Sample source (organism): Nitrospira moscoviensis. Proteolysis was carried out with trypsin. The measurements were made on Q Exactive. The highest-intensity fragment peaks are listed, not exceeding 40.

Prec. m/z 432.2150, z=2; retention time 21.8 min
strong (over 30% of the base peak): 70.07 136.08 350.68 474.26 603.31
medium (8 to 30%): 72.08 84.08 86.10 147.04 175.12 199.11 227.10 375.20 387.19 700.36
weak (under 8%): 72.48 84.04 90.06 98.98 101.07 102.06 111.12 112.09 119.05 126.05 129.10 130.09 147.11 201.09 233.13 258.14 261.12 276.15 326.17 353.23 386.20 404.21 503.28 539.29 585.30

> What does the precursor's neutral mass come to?
Neutral mass: 862.415 Da; formula: (m/z − 1.00728) × 2.

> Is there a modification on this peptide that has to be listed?
No, none.

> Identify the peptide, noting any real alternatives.
1. YPEVAER [99%]

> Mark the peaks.
| m/z | ion |
|---|---|
| 70.07 | imm(P) |
| 72.08 | imm(V) |
| 84.04 | imm(E-H2O) |
| 102.06 | imm(E) |
| 112.09 | imm(R-NH3) |
| 136.08 | imm(Y) |
| 175.12 | y(1) |
| 199.11 | internal-PE-CO |
| 201.09 | internal-AE |
| 227.10 | internal-PE |
| 233.13 | a(2) |
| 261.12 | b(2) |
| 326.17 | internal-PEV |
| 350.68 | y(6)++ |
| 375.20 | y(3) |
| 474.26 | y(4) |
| 585.30 | y(5)-H2O |
| 603.31 | y(5) |
| 700.36 | y(6) |